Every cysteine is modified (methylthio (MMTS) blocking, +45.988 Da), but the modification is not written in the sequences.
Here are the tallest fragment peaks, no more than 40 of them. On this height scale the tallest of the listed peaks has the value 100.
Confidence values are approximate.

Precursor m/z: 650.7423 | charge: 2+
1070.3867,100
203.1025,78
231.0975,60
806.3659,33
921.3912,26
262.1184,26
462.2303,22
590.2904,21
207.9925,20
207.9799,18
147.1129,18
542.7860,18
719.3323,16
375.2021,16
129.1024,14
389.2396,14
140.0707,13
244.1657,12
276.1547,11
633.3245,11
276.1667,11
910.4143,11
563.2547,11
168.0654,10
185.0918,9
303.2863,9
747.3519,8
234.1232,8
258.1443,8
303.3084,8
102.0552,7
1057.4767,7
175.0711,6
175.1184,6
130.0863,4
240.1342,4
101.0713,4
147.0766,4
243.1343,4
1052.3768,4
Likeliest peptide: TECDSEQGETR
Match probability: 99%
Calculated mass: 1299.4707 Da
Precursor error: -0.5 ppm
Bonds covered: 8 of 10
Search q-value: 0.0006
Source protein: Bromodomain PHD finger transcription factor (Bptf, A2A654)
Taxon: Mus musculus
Fragment assignments:
1070.3867,100 "y9"
203.1025,78 "a2"
231.0975,60 "b2"
806.3659,33 "y7"
921.3912,26 "y8"
262.1184,26 "?"
462.2303,22 "y4"
590.2904,21 "y5"
207.9925,20 "?"
207.9799,18 "?"
147.1129,18 "?"
542.7860,18 "?"
719.3323,16 "y6"
375.2021,16 "?"
129.1024,14 "?"
389.2396,14 "?"
140.0707,13 "?"
244.1657,12 "?"
276.1547,11 "?"
633.3245,11 "?"
276.1667,11 "y2"
910.4143,11 "?"
563.2547,11 "?"
168.0654,10 "?"
185.0918,9 "?"
303.2863,9 "?"
747.3519,8 "?"
234.1232,8 "?"
258.1443,8 "?"
303.3084,8 "?"
102.0552,7 "imm E"
1057.4767,7 "?"
175.0711,6 "?"
175.1184,6 "y1"
130.0863,4 "?"
240.1342,4 "?"
101.0713,4 "imm Q"
147.0766,4 "?"
243.1343,4 "?"
1052.3768,4 "y9-H2O"

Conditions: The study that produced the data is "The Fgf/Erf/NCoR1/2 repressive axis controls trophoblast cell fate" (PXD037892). The sample was taken from Mus musculus. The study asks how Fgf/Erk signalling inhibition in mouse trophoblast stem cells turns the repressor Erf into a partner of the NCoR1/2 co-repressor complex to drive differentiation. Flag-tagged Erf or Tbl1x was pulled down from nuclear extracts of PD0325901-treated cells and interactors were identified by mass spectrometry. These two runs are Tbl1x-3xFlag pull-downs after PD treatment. Sample details: strain: TSGFP trophoblast stem cell line; material: trophoblast stem cells; genotype: Tbl1x-3xFlag overexpression; treatment: PD0325901; dose: 3 µM; extract: anti-FLAG co-immunoprecipitation of nuclear extract, on-bead digest; method: Q Exactive HF. Digestion: trypsin. Fragmentation was done with HCD.